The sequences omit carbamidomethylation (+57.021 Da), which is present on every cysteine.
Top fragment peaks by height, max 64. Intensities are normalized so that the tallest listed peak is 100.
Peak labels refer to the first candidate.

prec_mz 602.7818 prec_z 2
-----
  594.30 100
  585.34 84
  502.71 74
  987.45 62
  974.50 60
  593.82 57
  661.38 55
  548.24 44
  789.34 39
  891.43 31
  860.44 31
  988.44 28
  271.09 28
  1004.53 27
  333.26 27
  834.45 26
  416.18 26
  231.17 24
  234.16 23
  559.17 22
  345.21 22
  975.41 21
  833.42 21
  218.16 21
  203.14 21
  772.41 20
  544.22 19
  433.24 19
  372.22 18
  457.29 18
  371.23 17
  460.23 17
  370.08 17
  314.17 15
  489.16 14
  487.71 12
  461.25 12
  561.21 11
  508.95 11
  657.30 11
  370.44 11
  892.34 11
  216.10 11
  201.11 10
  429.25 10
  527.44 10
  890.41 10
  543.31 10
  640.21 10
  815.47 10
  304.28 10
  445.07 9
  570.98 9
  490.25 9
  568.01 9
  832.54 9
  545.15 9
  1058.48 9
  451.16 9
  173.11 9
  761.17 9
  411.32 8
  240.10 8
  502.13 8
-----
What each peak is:
203.14: a2
231.17: b2
304.28: y2
345.21: b3
416.18: b4
433.24: y3
544.22: b5
545.15: b5 isotope
548.24: y4
593.82: p-18^2
657.30: b6
661.38: y5
772.41: b7
789.34: y6
860.44: y7
974.50: y8
975.41: y8 isotope
Ranked matches:
* MVNAQLDEER	very strong
Elemental formula: C48H81N15O19S
Theoretical neutral mass: 1203.5554 Da
Protein's organism: Prymnesium parvum
Observed mass: 1203.549 Da
Residues the ladder does not order: M1-V2, E9-R10

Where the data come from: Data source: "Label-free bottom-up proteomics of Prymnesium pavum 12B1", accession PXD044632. The sample was obtained from Prymnesium parvum. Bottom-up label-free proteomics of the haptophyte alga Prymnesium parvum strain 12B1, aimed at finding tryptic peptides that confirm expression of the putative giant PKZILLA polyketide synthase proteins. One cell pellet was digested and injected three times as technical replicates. The sample: strain: 12B1; material: lyophilized cell pellet; extract: tryptic peptides (urea/SDS lysate). Peptides were produced with trypsin as the protease. MS instrument: Orbitrap Fusion | fragmentation: CID. MS2 resolution: low (0.5 m/z tolerance).